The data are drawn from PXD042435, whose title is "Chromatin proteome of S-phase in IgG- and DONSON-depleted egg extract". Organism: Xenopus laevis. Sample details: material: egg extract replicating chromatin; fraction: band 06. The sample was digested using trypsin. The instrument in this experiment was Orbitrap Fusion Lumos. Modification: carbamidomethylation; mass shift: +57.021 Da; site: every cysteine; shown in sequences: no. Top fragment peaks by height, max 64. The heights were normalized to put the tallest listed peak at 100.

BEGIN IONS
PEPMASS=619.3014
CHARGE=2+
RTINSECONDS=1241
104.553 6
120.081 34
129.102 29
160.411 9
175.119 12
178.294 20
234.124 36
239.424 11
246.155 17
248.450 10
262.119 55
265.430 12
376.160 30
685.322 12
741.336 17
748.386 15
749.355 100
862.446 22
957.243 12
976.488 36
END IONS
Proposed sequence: NFNLPYQDAR
Confidence: very strong
Molecular formula: C55H80N16O17; Precursor mass error: -0.4 ppm; Matched intensity: 69%; Precursor neutral mass: 1236.588 Da; Order not fixed by the main ion series: N1-F2, L4-Y6, Q7-D8
Assigned peaks:
- b(6), 749.355
- b(2), 262.119
- a(2), 234.124
- y(8), 976.488
- Imm-F, 120.081
- b(3), 376.160
- y(7), 862.446
- y(2), 246.155
- y(1), 175.119